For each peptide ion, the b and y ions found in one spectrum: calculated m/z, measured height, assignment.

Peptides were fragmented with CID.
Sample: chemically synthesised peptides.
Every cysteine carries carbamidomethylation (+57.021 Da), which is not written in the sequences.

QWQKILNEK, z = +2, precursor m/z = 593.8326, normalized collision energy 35
252.1448;1 (y4^2+)
276.1554;16 (y2)
286.1530;2 (b4^2+)
315.1452;18 (b2)
372.7343;5 (y6^2+)
390.1983;55 (y3)
399.2371;3 (b6^2+)
436.7636;10 (y7^2+)
443.2037;13 (b3)
456.2585;2 (b7^2+)
503.2824;100 (y4)
520.7798;32 (b8^2+)
529.8033;32 (y8^2+)
571.2987;42 (b4)
616.3665;68 (y5)
684.3828;11 (b5)
744.4614;63 (y6)
797.4669;15 (b6)
872.5200;59 (y7)
911.5098;9 (b7)
1040.5524;22 (b8)
1058.5994;15 (y8)

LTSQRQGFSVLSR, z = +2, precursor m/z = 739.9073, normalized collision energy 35
215.1390;3 (b2)
262.1510;12 (y2)
302.1711;1 (b3)
375.2350;17 (y3)
383.2163;2 (y7^2+)
386.2090;1 (b7^2+)
430.2296;5 (b4)
447.2456;3 (y8^2+)
459.7432;2 (b8^2+)
474.3035;14 (y4)
503.2592;3 (b9^2+)
525.2961;12 (y9^2+)
552.7935;4 (b10^2+)
561.3355;36 (y5)
586.3307;45 (b5)
589.3254;15 (y10^2+)
609.3355;4 (b11^2+)
632.8415;25 (y11^2+)
683.3653;20 (y12^2+)
708.4039;41 (y6)
714.3893;19 (b6)
765.4254;82 (y7)
771.4108;8 (b7)
893.4839;100 (y8)
918.4792;22 (b8)
1005.5112;18 (b9)
1049.5851;1 (y9)
1104.5796;49 (b10)
1217.6637;38 (b11)
1264.6757;1 (y11)
1304.6957;49 (b12)
1365.7234;1 (y12)

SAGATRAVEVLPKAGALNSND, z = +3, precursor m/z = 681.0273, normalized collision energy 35
216.0979;1 (b3)
248.0877;5 (y2)
287.1350;1 (b4)
308.1641;1 (b7^2+)
335.1198;6 (y3)
357.6983;3 (b8^2+)
388.1827;1 (b5)
422.2196;8 (b9^2+)
449.1627;15 (y4)
471.7538;100 (b10^2+)
493.7487;44 (y10^2+)
528.2958;100 (b11^2+)
544.2838;3 (b6)
550.2908;7 (y11^2+)
562.2467;7 (y5)
576.8222;5 (b12^2+)
599.8250;3 (y12^2+)
615.3209;4 (b7)
633.2839;5 (y6)
640.8697;12 (b13^2+)
664.3463;2 (y13^2+)
676.3882;1 (b14^2+)
690.3053;3 (y7)
704.8990;17 (b15^2+)
714.3893;8 (b8)
740.4175;29 (b16^2+)
749.3990;2 (y15^2+)
761.3424;7 (y8)
796.9596;74 (b17^2+)
827.4496;2 (y16^2+)
843.4319;15 (b9)
853.9810;90 (b18^2+)
877.9734;1 (y17^2+)
889.4374;7 (y9)
897.4971;52 (b19^2+)
913.4919;1 (y18^2+)
942.0027;2 (y19^2+)
942.5003;52 (b10)
954.5185;4 (b20^2+)
986.4902;95 (y10)
1055.5844;53 (b11)
1099.5742;4 (y11)
1152.6372;1 (b12)
1198.6426;1 (y12)
1327.6852;1 (y13)

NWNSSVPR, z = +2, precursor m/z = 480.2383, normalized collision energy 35
175.1190;3 (y1)
272.1717;48 (y2)
273.1557;35 (y5^2+)
301.1295;48 (b2)
330.1772;1 (y6^2+)
371.2401;11 (y3)
415.1725;9 (b3)
423.2169;22 (y7^2+)
458.2722;19 (y4)
502.2045;8 (b4)
545.3042;26 (y5)
589.2365;3 (b5)
659.3471;100 (y6)
688.3049;17 (b6)
785.3577;1 (b7)
845.4265;1 (y7)

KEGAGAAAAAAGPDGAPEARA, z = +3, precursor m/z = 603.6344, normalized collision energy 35
222.1161;1 (b5^2+)
223.6215;1 (y4^2+)
246.1561;3 (y2)
258.1448;1 (b2)
272.1479;12 (y5^2+)
293.1532;1 (b7^2+)
307.6665;1 (y6^2+)
315.1663;1 (b3)
317.1932;4 (y3)
336.1772;1 (y7^2+)
364.1903;3 (b9^2+)
386.2034;4 (b4)
393.6907;1 (y8^2+)
399.7089;12 (b10^2+)
435.2274;11 (b11^2+)
442.2170;100 (y9^2+)
446.2358;3 (y4)
463.7382;26 (b12^2+)
470.7278;57 (y10^2+)
506.2463;11 (y11^2+)
512.2645;2 (b13^2+)
514.2620;4 (b6)
541.7649;8 (y12^2+)
543.2885;76 (y5)
569.7780;10 (b14^2+)
577.2834;5 (y13^2+)
585.2991;8 (b7)
598.2888;1 (b15^2+)
612.8020;3 (y14^2+)
614.3256;8 (y6)
633.8073;33 (b16^2+)
648.3206;2 (y15^2+)
656.3362;6 (b8)
671.3471;15 (y7)
682.3337;2 (b17^2+)
683.8391;1 (y16^2+)
712.3499;2 (y17^2+)
727.3734;14 (b9)
746.8550;6 (b18^2+)
747.8684;2 (y18^2+)
776.3792;7 (y19^2+)
782.3735;8 (b19^2+)
786.3741;4 (y8)
798.4105;18 (b10)
840.9005;19 (y20^2+)
860.4241;2 (b20^2+)
869.4476;28 (b11)
883.4268;46 (y9)
926.4690;42 (b12)
940.4483;26 (y10)
1011.4854;5 (y11)
1023.5218;1 (b13)
1082.5225;1 (y12)
1138.5487;2 (b14)
1153.5596;1 (y13)
1195.5702;1 (b15)
1224.5967;1 (y14)
1266.6073;4 (b16)
1363.6600;1 (b17)
1366.6710;1 (y16)
1494.7295;1 (y18)

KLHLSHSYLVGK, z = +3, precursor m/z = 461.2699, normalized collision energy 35
147.1128;2 (y1)
152.1050;1 (y3^2+)
190.1263;1 (b3^2+)
204.1343;9 (y2)
242.1863;8 (b2)
246.6683;1 (b4^2+)
290.1787;3 (y5^2+)
290.1843;3 (b5^2+)
303.2027;7 (y3)
333.6947;3 (y6^2+)
358.7137;28 (b6^2+)
379.2452;8 (b3)
402.2242;32 (y7^2+)
402.2298;32 (b7^2+)
416.2867;10 (y4)
445.7402;10 (y8^2+)
483.7614;8 (b8^2+)
492.3293;5 (b4)
502.2822;17 (y9^2+)
540.3035;18 (b9^2+)
570.8116;100 (y10^2+)
579.3501;23 (y5)
579.3613;23 (b5)
589.8376;20 (b10^2+)
618.3484;41 (b11^2+)
627.3537;69 (y11^2+)
666.3821;49 (y6)
716.4202;3 (b6)
803.4410;6 (y7)
803.4523;6 (b7)
890.4730;8 (y8)
966.5156;1 (b8)
1003.5571;6 (y9)
1079.5996;1 (b9)

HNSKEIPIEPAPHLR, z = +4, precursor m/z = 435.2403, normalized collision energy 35
142.4255;1 (y3^3+)
144.6051;1 (y2^2+)
156.4169;1 (b4^3+)
170.0742;1 (b3^2+)
174.7764;1 (y4^3+)
175.1190;2 (y1)
198.4555;2 (y5^3+)
199.4311;1 (b5^3+)
213.1346;2 (y3^2+)
234.1217;1 (b4^2+)
237.1258;1 (b6^3+)
252.1091;5 (b2)
261.6610;29 (y4^2+)
269.4767;1 (b7^3+)
288.2030;5 (y2)
297.1795;1 (y5^2+)
298.6430;5 (b5^2+)
307.1714;1 (b8^3+)
311.5153;1 (y8^3+)
339.1411;3 (b3)
343.8662;100 (y9^3+)
345.7059;51 (y6^2+)
350.1856;4 (b9^3+)
355.1850;53 (b6^2+)
381.5609;5 (y10^3+)
382.5365;5 (b10^3+)
403.7114;12 (b7^2+)
406.2155;1 (b11^3+)
410.2272;4 (y7^2+)
425.2619;15 (y3)
438.5665;1 (b12^3+)
460.2534;12 (b8^2+)
467.2361;9 (b4)
467.2734;9 (y12^3+)
484.2528;3 (b13^3+)
496.2841;1 (y13^3+)
515.2957;92 (y9^2+)
521.9474;2 (b14^3+)
522.3147;44 (y4)
524.7747;78 (b9^2+)
534.2984;4 (y14^3+)
571.8376;3 (y10^2+)
573.3011;6 (b10^2+)
593.3518;2 (y5)
596.2787;5 (b5)
608.8196;17 (b11^2+)
636.3589;1 (y11^2+)
657.3461;2 (b12^2+)
690.4045;27 (y6)
700.4064;1 (y12^2+)
709.3628;14 (b6)
782.4175;1 (b14^2+)
806.4155;1 (b7)
819.4471;9 (y7)
919.4996;1 (b8)
932.5312;1 (y8)
1029.5840;1 (y9)
1048.5422;1 (b9)
1145.5950;1 (b10)

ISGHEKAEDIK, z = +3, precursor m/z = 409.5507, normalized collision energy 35
147.1128;3 (y1)
188.1155;1 (y3^2+)
198.1055;1 (b4^2+)
201.1234;5 (b2)
258.1448;1 (b3)
260.1969;33 (y2)
288.1554;1 (y5^2+)
326.6743;1 (b6^2+)
362.1928;3 (b7^2+)
375.2238;2 (y3)
395.2037;10 (b4)
416.7242;1 (y7^2+)
426.7141;3 (b8^2+)
484.2276;100 (b9^2+)
504.2664;2 (y4)
513.7643;28 (y9^2+)
524.2463;1 (b5)
540.7697;5 (b10^2+)
557.2804;61 (y10^2+)
575.3035;1 (y5)
652.3413;1 (b6)
703.3985;1 (y6)
723.3784;1 (b7)
832.4411;1 (y7)
852.4210;1 (b8)
967.4479;1 (b9)

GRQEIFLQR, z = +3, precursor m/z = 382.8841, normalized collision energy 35
152.0924;1 (y2^2+)
171.5979;1 (b3^2+)
175.1190;5 (y1)
208.6344;11 (y3^2+)
214.1299;1 (b2)
236.1192;3 (b4^2+)
282.1686;65 (y4^2+)
292.6612;93 (b5^2+)
303.1775;26 (y2)
338.7107;5 (y5^2+)
342.1884;2 (b3)
366.1954;65 (b6^2+)
403.2320;1 (y6^2+)
416.2616;69 (y3)
422.7374;37 (b7^2+)
467.2613;1 (y7^2+)
471.2310;22 (b4)
486.7667;7 (b8^2+)
545.3118;2 (y8^2+)
563.3300;100 (y4)
584.3151;38 (b5)
676.4141;1 (y5)
731.3835;6 (b6)
844.4676;1 (b7)

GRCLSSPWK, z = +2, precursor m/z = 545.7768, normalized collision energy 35
214.1299;4 (b2)
244.1259;2 (b4^2+)
259.1421;1 (y4^2+)
287.6419;1 (b5^2+)
331.1580;1 (b6^2+)
333.1921;12 (y2)
359.2001;3 (y6^2+)
374.1605;4 (b3)
379.6843;13 (b7^2+)
430.2449;48 (y3)
439.2155;3 (y7^2+)
472.7240;8 (b8^2+)
487.2446;17 (b4)
517.2660;25 (y8^2+)
517.2769;25 (y4)
574.2766;17 (b5)
604.3090;13 (y5)
661.3086;85 (b6)
717.3930;6 (y6)
758.3614;5 (b7)
877.4236;15 (y7)
944.4407;100 (b8)
1033.5248;1 (y8)